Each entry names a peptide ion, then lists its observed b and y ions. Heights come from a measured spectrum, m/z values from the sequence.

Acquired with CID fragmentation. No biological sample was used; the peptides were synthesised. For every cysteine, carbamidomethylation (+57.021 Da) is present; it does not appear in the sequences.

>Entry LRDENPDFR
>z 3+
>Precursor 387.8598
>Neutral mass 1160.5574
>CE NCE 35
| mass | rel. int. % | label |
| ---: | ---: | ---: |
| 161.597 | 1 | y2^2 |
| 175.119 | 1 | y1 |
| 193.113 | 1 | b3^2 |
| 219.111 | 1 | y3^2 |
| 257.635 | 1 | b4^2 |
| 267.637 | 100 | y4^2 |
| 270.192 | 3 | b2 |
| 314.656 | 30 | b5^2 |
| 322.187 | 14 | y2 |
| 324.659 | 3 | y5^2 |
| 363.182 | 2 | b6^2 |
| 385.219 | 1 | b3 |
| 389.180 | 1 | y6^2 |
| 420.696 | 8 | b7^2 |
| 437.214 | 8 | y3 |
| 494.230 | 1 | b8^2 |
| 514.262 | 8 | b4 |
| 524.744 | 1 | y8^2 |
| 534.267 | 39 | y4 |
| 628.305 | 24 | b5 |
| 648.310 | 1 | y5 |

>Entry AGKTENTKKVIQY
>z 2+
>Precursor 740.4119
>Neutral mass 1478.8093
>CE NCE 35
| mass | rel. int. % | label |
| ---: | ---: | ---: |
| 257.161 | 2 | b3 |
| 310.140 | 5 | y2 |
| 358.208 | 3 | b4 |
| 423.224 | 2 | y3 |
| 440.269 | 1 | y7^2 |
| 479.769 | 1 | b9^2 |
| 487.251 | 4 | b5 |
| 497.290 | 1 | y8^2 |
| 522.292 | 2 | y4 |
| 529.304 | 3 | b10^2 |
| 561.811 | 1 | y9^2 |
| 585.846 | 12 | b11^2 |
| 601.294 | 4 | b6 |
| 612.335 | 7 | y10^2 |
| 649.875 | 100 | b12^2 |
| 650.387 | 100 | y5 |
| 676.383 | 8 | y11^2 |
| 702.342 | 3 | b7 |
| 704.893 | 4 | y12^2 |
| 778.482 | 4 | y6 |
| 830.437 | 10 | b8 |
| 879.530 | 5 | y7 |
| 958.532 | 8 | b9 |
| 993.573 | 9 | y8 |
| 1057.600 | 18 | b10 |
| 1122.615 | 5 | y9 |
| 1170.684 | 39 | b11 |
| 1223.663 | 8 | y10 |
| 1298.743 | 1 | b12 |
| 1351.758 | 1 | y11 |

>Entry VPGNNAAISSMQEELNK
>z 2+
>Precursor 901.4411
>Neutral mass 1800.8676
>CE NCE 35
| mass | rel. int. % | label |
| ---: | ---: | ---: |
| 254.150 | 1 | b3 |
| 261.156 | 2 | y2 |
| 368.193 | 2 | b4 |
| 374.240 | 4 | y3 |
| 482.236 | 5 | b5 |
| 503.282 | 7 | y4 |
| 533.248 | 1 | y9^2 |
| 553.273 | 5 | b6 |
| 624.310 | 8 | b7 |
| 625.308 | 2 | y11^2 |
| 632.325 | 9 | y5 |
| 737.394 | 29 | b8 |
| 760.384 | 10 | y6 |
| 774.870 | 1 | y14^2 |
| 803.380 | 2 | y15^2 |
| 824.426 | 4 | b9 |
| 851.907 | 100 | y16^2 |
| 891.424 | 6 | y7 |
| 911.458 | 1 | b10 |
| 978.456 | 22 | y8 |
| 1042.499 | 5 | b11 |
| 1065.488 | 89 | y9 |
| 1170.557 | 6 | b12 |
| 1178.572 | 36 | y10 |
| 1249.609 | 39 | y11 |
| 1299.600 | 7 | b13 |
| 1320.646 | 16 | y12 |
| 1428.642 | 7 | b14 |
| 1434.689 | 6 | y13 |
| 1541.726 | 6 | b15 |
| 1548.732 | 1 | y14 |
| 1605.754 | 7 | y15 |
| 1655.769 | 3 | b16 |
| 1702.807 | 1 | y16 |

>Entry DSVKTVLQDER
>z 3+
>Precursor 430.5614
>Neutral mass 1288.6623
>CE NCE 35
| mass | rel. int. % | label |
| ---: | ---: | ---: |
| 175.119 | 10 | y1 |
| 203.066 | 10 | b2 |
| 210.098 | 1 | y3^2 |
| 215.618 | 1 | b4^2 |
| 266.142 | 1 | b5^2 |
| 274.127 | 19 | y4^2 |
| 302.135 | 4 | b3 |
| 304.162 | 10 | y2 |
| 315.676 | 2 | b6^2 |
| 330.669 | 18 | y5^2 |
| 372.219 | 15 | b7^2 |
| 380.203 | 3 | y6^2 |
| 419.188 | 100 | y3 |
| 436.248 | 3 | b8^2 |
| 493.761 | 4 | b9^2 |
| 494.775 | 31 | y8^2 |
| 531.277 | 5 | b5 |
| 544.309 | 52 | y9^2 |
| 547.247 | 52 | y4 |
| 558.283 | 3 | b10^2 |
| 587.825 | 6 | y10^2 |
| 630.346 | 29 | b6 |
| 660.331 | 4 | y5 |
| 743.430 | 11 | b7 |
| 759.400 | 1 | y6 |
| 860.447 | 1 | y7 |
| 871.488 | 1 | b8 |
| 988.542 | 1 | y8 |

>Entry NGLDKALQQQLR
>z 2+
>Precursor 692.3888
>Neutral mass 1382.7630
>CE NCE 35
| mass | rel. int. % | label |
| ---: | ---: | ---: |
| 285.156 | 13 | b3 |
| 288.203 | 5 | y2 |
| 300.161 | 1 | b6^2 |
| 393.235 | 1 | y6^2 |
| 400.183 | 13 | b4 |
| 416.262 | 9 | y3 |
| 428.754 | 1 | y7^2 |
| 492.801 | 36 | y8^2 |
| 528.278 | 8 | b5 |
| 544.320 | 29 | y4 |
| 550.315 | 24 | y9^2 |
| 599.315 | 19 | b6 |
| 605.333 | 1 | b11^2 |
| 606.857 | 14 | y10^2 |
| 635.367 | 23 | y11^2 |
| 672.379 | 47 | y5 |
| 712.399 | 13 | b7 |
| 785.463 | 72 | y6 |
| 840.457 | 10 | b8 |
| 856.500 | 100 | y7 |
| 968.516 | 4 | b9 |
| 984.595 | 26 | y8 |
| 1096.575 | 4 | b10 |
| 1099.622 | 34 | y9 |
| 1209.659 | 10 | b11 |
| 1212.706 | 1 | y10 |
| 1269.727 | 1 | y11 |

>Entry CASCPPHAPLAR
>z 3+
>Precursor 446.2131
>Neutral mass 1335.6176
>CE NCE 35
| mass | rel. int. % | label |
| ---: | ---: | ---: |
| 175.119 | 2 | y1 |
| 180.124 | 1 | y3^2 |
| 228.650 | 1 | y4^2 |
| 232.075 | 10 | b2 |
| 246.156 | 1 | y2 |
| 264.169 | 1 | y5^2 |
| 319.107 | 4 | b3 |
| 332.698 | 5 | y6^2 |
| 359.240 | 2 | y3 |
| 381.224 | 4 | y7^2 |
| 405.655 | 6 | b7^2 |
| 429.751 | 57 | y8^2 |
| 456.293 | 7 | y4 |
| 479.138 | 1 | b4 |
| 509.766 | 11 | y9^2 |
| 527.330 | 8 | y5 |
| 546.242 | 5 | b10^2 |
| 553.282 | 100 | y10^2 |
| 576.190 | 4 | b5 |
| 581.760 | 3 | b11^2 |
| 588.801 | 8 | y11^2 |
| 664.389 | 1 | y6 |
| 673.243 | 2 | b6 |
| 761.442 | 1 | y7 |
| 858.494 | 2 | y8 |
| 881.339 | 1 | b8 |

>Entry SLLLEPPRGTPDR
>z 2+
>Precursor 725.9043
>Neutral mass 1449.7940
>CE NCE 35
| mass | rel. int. % | label |
| ---: | ---: | ---: |
| 290.146 | 1 | y2 |
| 314.207 | 9 | b3 |
| 351.188 | 3 | y6^2 |
| 387.199 | 4 | y3 |
| 399.714 | 3 | y7^2 |
| 427.292 | 4 | b4 |
| 448.241 | 100 | y8^2 |
| 482.285 | 1 | b9^2 |
| 488.246 | 1 | y4 |
| 512.762 | 2 | y9^2 |
| 545.268 | 8 | y5 |
| 556.334 | 4 | b5 |
| 569.304 | 5 | y10^2 |
| 581.335 | 1 | b11^2 |
| 625.846 | 8 | y11^2 |
| 638.848 | 1 | b12^2 |
| 653.387 | 3 | b6 |
| 682.388 | 3 | y12^2 |
| 701.369 | 2 | y6 |
| 750.440 | 1 | b7 |
| 798.422 | 1 | y7 |
| 895.474 | 8 | y8 |
| 906.541 | 6 | b8 |
| 963.562 | 2 | b9 |
| 1024.517 | 2 | y9 |
| 1064.610 | 4 | b10 |
| 1137.601 | 1 | y10 |
| 1161.663 | 1 | b11 |
| 1250.685 | 1 | y11 |
| 1276.690 | 54 | b12 |
| 1363.769 | 1 | y12 |

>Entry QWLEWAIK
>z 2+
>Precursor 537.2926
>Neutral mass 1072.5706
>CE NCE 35
| mass | rel. int. % | label |
| ---: | ---: | ---: |
| 147.113 | 1 | y1 |
| 259.160 | 1 | y4^2 |
| 260.197 | 12 | y2 |
| 315.145 | 9 | b2 |
| 323.682 | 1 | y5^2 |
| 331.234 | 57 | y3 |
| 380.224 | 14 | y6^2 |
| 428.229 | 4 | b3 |
| 473.263 | 2 | y7^2 |
| 517.313 | 100 | y4 |
| 557.272 | 2 | b4 |
| 646.356 | 91 | y5 |
| 743.351 | 1 | b5 |
| 759.440 | 63 | y6 |
| 814.388 | 2 | b6 |
| 927.472 | 5 | b7 |
| 945.519 | 2 | y7 |

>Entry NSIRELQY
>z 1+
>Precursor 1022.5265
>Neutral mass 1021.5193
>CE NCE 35
| mass | rel. int. % | label |
| ---: | ---: | ---: |
| 310.140 | 1 | y2 |
| 315.166 | 6 | b3 |
| 423.224 | 1 | y3 |
| 471.267 | 31 | b4 |
| 552.266 | 2 | y4 |
| 600.310 | 23 | b5 |
| 708.367 | 13 | y5 |
| 713.394 | 23 | b6 |
| 821.452 | 21 | y6 |
| 841.453 | 100 | b7 |
| 908.484 | 11 | y7 |

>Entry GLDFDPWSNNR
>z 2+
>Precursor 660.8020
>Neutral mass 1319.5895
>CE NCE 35
| mass | rel. int. % | label |
| ---: | ---: | ---: |
| 286.140 | 11 | b3 |
| 289.162 | 2 | y2 |
| 338.662 | 1 | y5^2 |
| 387.188 | 7 | y6^2 |
| 403.205 | 5 | y3 |
| 433.208 | 5 | b4 |
| 444.702 | 2 | y7^2 |
| 490.237 | 15 | y4 |
| 518.236 | 4 | y8^2 |
| 548.235 | 38 | b5 |
| 575.749 | 13 | y9^2 |
| 632.291 | 1 | y10^2 |
| 645.288 | 2 | b6 |
| 676.316 | 4 | y5 |
| 773.369 | 100 | y6 |
| 831.367 | 11 | b7 |
| 888.396 | 32 | y7 |
| 918.399 | 4 | b8 |
| 1032.442 | 2 | b9 |
| 1035.464 | 10 | y8 |
| 1146.485 | 1 | b10 |
| 1150.491 | 7 | y9 |
| 1263.575 | 1 | y10 |

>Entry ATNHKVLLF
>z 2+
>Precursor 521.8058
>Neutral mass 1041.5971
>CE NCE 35
| mass | rel. int. % | label |
| ---: | ---: | ---: |
| 166.086 | 4 | y1 |
| 173.092 | 1 | b2 |
| 276.648 | 1 | b5^2 |
| 279.170 | 12 | y2 |
| 287.135 | 1 | b3 |
| 310.213 | 2 | y5^2 |
| 326.182 | 1 | b6^2 |
| 378.742 | 2 | y6^2 |
| 382.724 | 6 | b7^2 |
| 392.254 | 2 | y3 |
| 424.194 | 3 | b4 |
| 435.763 | 16 | y7^2 |
| 439.266 | 100 | b8^2 |
| 486.287 | 5 | y8^2 |
| 491.323 | 5 | y4 |
| 552.289 | 3 | b5 |
| 619.418 | 5 | y5 |
| 651.357 | 9 | b6 |
| 756.477 | 5 | y6 |
| 764.441 | 18 | b7 |
| 870.520 | 3 | y7 |
| 877.525 | 9 | b8 |
| 971.567 | 1 | y8 |

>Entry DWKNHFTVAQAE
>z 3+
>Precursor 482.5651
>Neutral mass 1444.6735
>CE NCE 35
| mass | rel. int. % | label |
| ---: | ---: | ---: |
| 148.060 | 8 | y1 |
| 219.098 | 9 | y2 |
| 302.114 | 1 | b2 |
| 341.159 | 1 | b5^2 |
| 347.156 | 1 | y3 |
| 414.693 | 1 | b6^2 |
| 418.193 | 1 | y4 |
| 451.722 | 1 | y8^2 |
| 465.217 | 3 | b7^2 |
| 514.751 | 1 | b8^2 |
| 517.262 | 1 | y5 |
| 550.270 | 4 | b9^2 |
| 572.791 | 1 | y10^2 |
| 614.299 | 58 | b10^2 |
| 618.309 | 1 | y6 |
| 649.817 | 100 | b11^2 |
| 681.310 | 1 | b5 |
| 765.378 | 1 | y7 |
| 828.379 | 1 | b6 |
| 929.426 | 1 | b7 |
| 1028.495 | 1 | b8 |
| 1099.532 | 1 | b9 |

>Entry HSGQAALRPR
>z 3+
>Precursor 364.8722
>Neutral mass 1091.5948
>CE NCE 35
| mass | rel. int. % | label |
| ---: | ---: | ---: |
| 113.053 | 1 | b2^2 |
| 136.589 | 1 | y2^2 |
| 175.119 | 1 | y1 |
| 205.593 | 1 | b4^2 |
| 214.640 | 1 | y3^2 |
| 225.098 | 6 | b2 |
| 241.111 | 1 | b5^2 |
| 271.182 | 1 | y4^2 |
| 272.172 | 2 | y2 |
| 276.630 | 1 | b6^2 |
| 282.120 | 1 | b3 |
| 306.701 | 1 | y5^2 |
| 333.172 | 1 | b7^2 |
| 342.219 | 1 | y6^2 |
| 406.248 | 1 | y7^2 |
| 410.178 | 1 | b4 |
| 411.222 | 2 | b8^2 |
| 428.273 | 1 | y3 |
| 434.759 | 22 | y8^2 |
| 459.749 | 2 | b9^2 |
| 478.275 | 100 | y9^2 |
| 481.215 | 2 | b5 |
| 541.357 | 1 | y4 |
| 552.253 | 1 | b6 |
| 612.394 | 1 | y5 |
| 665.337 | 1 | b7 |
| 683.431 | 1 | y6 |
| 811.490 | 1 | y7 |
| 821.438 | 1 | b8 |